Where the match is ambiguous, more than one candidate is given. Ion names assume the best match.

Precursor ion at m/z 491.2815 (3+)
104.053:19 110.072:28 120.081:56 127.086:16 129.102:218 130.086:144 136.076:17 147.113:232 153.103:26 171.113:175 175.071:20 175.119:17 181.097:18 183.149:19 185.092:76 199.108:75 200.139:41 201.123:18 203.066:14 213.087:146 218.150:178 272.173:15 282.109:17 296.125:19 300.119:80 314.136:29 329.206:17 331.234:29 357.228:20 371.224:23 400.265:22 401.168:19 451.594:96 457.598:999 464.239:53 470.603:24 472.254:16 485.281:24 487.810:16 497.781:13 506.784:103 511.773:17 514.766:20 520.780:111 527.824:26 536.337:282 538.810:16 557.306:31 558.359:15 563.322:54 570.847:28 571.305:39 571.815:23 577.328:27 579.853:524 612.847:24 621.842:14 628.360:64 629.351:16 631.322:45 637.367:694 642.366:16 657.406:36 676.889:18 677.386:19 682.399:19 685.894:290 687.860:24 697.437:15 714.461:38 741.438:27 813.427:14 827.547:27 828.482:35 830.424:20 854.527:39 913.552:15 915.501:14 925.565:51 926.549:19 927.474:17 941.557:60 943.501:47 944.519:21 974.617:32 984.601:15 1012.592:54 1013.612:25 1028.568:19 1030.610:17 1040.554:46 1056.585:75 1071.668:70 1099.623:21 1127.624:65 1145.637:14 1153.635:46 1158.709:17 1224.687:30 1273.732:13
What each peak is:
120.081  imm. F
129.102  y1-H2O
130.086  y1-NH3
147.113  y1
171.113  a2
175.071  int. DS-CO
181.097  b2-H2O
185.092  int. SP
199.108  b2
200.139  y2-H2O
201.123  y2-NH3
203.066  int. DS
213.087  int. PD
218.150  y2
282.109  int. PDS-H2O
296.125  b3-H2O
300.119  int. PDS
314.136  b3
331.234  y3
401.168  b4
457.598  y12³⁺
485.281  parent-H2O³⁺
487.810  y8²⁺
514.766  b9²⁺
527.824  y9-NH3²⁺
536.337  y9²⁺
558.359  y5
570.847  y10-H2O²⁺
571.305  b10²⁺
579.853  y10²⁺
628.360  y11-H2O²⁺
637.367  y11²⁺
676.889  y12-H2O²⁺
677.386  y12-NH3²⁺
685.894  y12²⁺
697.437  y6-NH3
714.461  y6
741.438  int. PFIRNL
827.547  y7
974.617  y8
1071.668  y9
1158.709  y10
1273.732  y11
Best hit: TPDSPFIRNLLAK - 0.99
Modifications: none
Elemental formula: C67H110N18O19
Mass error: +2.2 ppm
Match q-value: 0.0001
Protein: General substrate transporter (Amuc_0419, B2UNE5)
Residues: 415-427
Taxon: Akkermansia muciniphila
Measured neutral mass: 1470.823 Da

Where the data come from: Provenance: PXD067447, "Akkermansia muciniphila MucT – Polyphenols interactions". Taxon: Akkermansia muciniphila ATCC BAA-835. Experimental condition: strain: MucT (ATCC BAA-835); material: cells; medium: basal medium; treatment: vehicle control; time: 21 h. enzyme=trypsin. The fragmentation method was HCD, and the measurements were made on Orbitrap Exploris 480.